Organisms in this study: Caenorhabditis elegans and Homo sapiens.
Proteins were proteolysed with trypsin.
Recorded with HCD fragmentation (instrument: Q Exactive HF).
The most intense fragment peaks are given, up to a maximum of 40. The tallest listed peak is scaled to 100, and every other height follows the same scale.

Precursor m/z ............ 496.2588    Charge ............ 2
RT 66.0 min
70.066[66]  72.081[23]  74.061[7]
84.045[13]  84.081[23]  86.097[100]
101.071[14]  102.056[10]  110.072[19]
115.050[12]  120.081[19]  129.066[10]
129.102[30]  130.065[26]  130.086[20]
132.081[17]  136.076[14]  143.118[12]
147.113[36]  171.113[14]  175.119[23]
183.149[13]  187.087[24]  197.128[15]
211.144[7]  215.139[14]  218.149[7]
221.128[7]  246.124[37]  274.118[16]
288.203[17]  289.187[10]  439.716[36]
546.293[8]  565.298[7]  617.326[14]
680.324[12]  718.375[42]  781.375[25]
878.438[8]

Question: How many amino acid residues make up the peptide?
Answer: Length: 9 residues.

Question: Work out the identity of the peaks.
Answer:
- y(1) +K, 147.113
- y(2) +A, 218.149
- y(3) +A, 289.187
- y(5) +FE, 565.298
- y(6) +N[Deamidated], 680.324
- y(7) +T, 781.375
- y(8)^2+ +P, 439.716
- b(2) +LP, 211.144
- y(1)-H2O, 129.102
- y(1)-NH3, 130.086
- a(2), 183.149
- P immonium, 70.066
- T immonium, 74.061
- E-H2O immonium, 84.045
- K-NH3 immonium, 84.081
- L/I immonium, 86.097
- E immonium, 102.056
- F immonium, 120.081

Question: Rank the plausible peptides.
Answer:
1) LPTN[Deamidated]FEAAK [firm, 99%]

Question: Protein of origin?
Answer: ATP synthase-coupling factor 6, mitochondrial (atp-4, O16517, Caenorhabditis elegans), residues 73 to 81.

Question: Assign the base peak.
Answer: You are looking at L/I immonium at m/z 86.097, which corresponds to the immonium ion of leucine or isoleucine.

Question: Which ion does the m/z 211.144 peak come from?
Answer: m/z 211.144 represents b(2), namely the first 2 residues (LP), charge 1+.

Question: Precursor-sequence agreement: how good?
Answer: Error +0.8 ppm vs. calculated m/z 496.2584.